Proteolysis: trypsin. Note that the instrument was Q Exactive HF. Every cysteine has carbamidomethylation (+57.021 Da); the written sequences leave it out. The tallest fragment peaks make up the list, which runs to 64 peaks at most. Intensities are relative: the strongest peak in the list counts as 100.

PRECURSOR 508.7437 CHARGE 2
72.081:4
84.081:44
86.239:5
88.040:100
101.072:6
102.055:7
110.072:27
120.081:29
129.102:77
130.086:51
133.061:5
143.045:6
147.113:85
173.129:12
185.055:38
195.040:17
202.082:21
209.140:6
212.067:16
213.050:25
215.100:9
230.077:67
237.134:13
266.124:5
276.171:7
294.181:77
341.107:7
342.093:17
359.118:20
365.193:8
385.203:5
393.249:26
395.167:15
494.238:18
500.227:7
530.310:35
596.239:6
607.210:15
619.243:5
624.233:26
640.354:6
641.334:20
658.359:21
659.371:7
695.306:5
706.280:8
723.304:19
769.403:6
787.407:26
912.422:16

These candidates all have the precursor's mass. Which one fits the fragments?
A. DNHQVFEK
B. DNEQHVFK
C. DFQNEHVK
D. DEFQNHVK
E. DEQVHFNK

Answer: B

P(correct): 99%
Marked peaks:
72.081,Imm-V
84.081,Imm-K-NH3
88.040,a_1
101.072,Imm-Q
102.055,Imm-E
110.072,Imm-H
120.081,Imm-F
129.102,y_1-H2O
130.086,y_1-NH3
147.113,y_1
202.082,a_2
209.140,int(HV-CO)
212.067,b_2-H2O
213.050,b_2-NH3
230.077,b_2
237.134,int(HV)
266.124,int(QH)
276.171,y_2-H2O
294.181,y_2
341.107,b_3-H2O
342.093,b_3-NH3
359.118,b_3
365.193,int(QHV)
385.203,y_6-H2O(2+)
393.249,y_3
395.167,int(EQH)
494.238,int(EQHV)
500.227,precursor-NH3(2+)
530.310,y_4
596.239,a_5
607.210,b_5-NH3
624.233,b_5
641.334,y_5-NH3
658.359,y_5
695.306,a_6
706.280,b_6-NH3
723.304,b_6
769.403,y_6-H2O
787.407,y_6